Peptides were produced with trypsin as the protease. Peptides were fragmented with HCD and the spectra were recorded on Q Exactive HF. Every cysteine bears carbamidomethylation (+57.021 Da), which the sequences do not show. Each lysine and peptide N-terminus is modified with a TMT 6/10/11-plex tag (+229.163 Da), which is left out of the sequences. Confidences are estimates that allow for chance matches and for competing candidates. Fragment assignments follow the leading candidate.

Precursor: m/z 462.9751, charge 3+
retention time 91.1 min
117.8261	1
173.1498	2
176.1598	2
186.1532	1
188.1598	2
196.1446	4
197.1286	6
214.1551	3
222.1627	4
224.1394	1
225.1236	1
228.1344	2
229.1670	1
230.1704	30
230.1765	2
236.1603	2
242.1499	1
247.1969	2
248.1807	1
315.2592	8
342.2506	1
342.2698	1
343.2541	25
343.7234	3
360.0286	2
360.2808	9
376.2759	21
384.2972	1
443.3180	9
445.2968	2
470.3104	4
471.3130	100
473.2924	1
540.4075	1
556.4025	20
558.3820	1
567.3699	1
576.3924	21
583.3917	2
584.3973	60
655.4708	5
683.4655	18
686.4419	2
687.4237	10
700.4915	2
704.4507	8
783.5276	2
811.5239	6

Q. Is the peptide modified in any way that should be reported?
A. No, nothing to report.

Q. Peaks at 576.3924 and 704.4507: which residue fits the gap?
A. Observed difference: 128.0583. Matching residue: glutamine (Q). Residue mass: 128.0586.

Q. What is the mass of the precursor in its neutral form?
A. The value is 1385.903 Da, the product of (m/z − 1.00728) and 3.

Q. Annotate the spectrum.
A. int(QL-CO) 214.1551; int(VQ) 228.1344; whole tag 230.1704; int(QL) 242.1499; a1 315.2592; b1 343.2541; y4-H2O²⁺ 343.7234; y1 376.2759; a2 443.3180; y2-H2O 445.2968; b2 471.3130; a3 556.4025; y3-H2O 558.3820; b3-NH3 567.3699; y3 576.3924; b3 584.3973; a4 655.4708; b4 683.4655; y4-H2O 686.4419; y4-NH3 687.4237; y4 704.4507; a5 783.5276; b5 811.5239

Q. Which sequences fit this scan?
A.
- LQLVQLSK: 99%